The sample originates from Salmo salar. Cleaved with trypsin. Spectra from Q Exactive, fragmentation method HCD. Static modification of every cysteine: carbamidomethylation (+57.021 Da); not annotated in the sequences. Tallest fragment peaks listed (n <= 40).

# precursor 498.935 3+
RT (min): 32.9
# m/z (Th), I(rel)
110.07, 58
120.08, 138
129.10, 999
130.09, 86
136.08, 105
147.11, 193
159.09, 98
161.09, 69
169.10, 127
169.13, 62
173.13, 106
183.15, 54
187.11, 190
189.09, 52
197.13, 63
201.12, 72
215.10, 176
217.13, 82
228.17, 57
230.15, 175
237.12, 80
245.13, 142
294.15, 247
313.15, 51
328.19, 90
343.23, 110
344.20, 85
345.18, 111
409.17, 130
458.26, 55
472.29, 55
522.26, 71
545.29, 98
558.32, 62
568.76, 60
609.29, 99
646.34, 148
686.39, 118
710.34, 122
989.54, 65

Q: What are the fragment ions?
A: y1 (147.11); y2 (294.15); y3 (409.17); y4 (522.26); y5 (609.29); y6 (710.34); b2 (215.10); b6 (686.39); y1-H2O (129.10); y1-NH3 (130.09); y2-CH4SO (230.15); y3-CH4SO (345.18); y4-CH4SO (458.26); y5-CH4SO (545.29); y6-CH4SO (646.34); a2 (187.11); int PFV (344.20); int VKPF (472.29); imm(F) (120.08)

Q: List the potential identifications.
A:
#1 VDVKPFVTSIDM[+15.9949]K, probability 0.99

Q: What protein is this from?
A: Apolipoprotein B-100 (apoba, A0A1S3SQ44), residues 1747 to 1759.

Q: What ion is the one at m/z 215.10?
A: m/z 215.10 is assigned as b2, that is, the first 2 residues (VD), charge 1+.

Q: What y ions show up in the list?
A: y1, y2, y3, y4, y5 and y6.

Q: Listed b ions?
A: b2 and b6.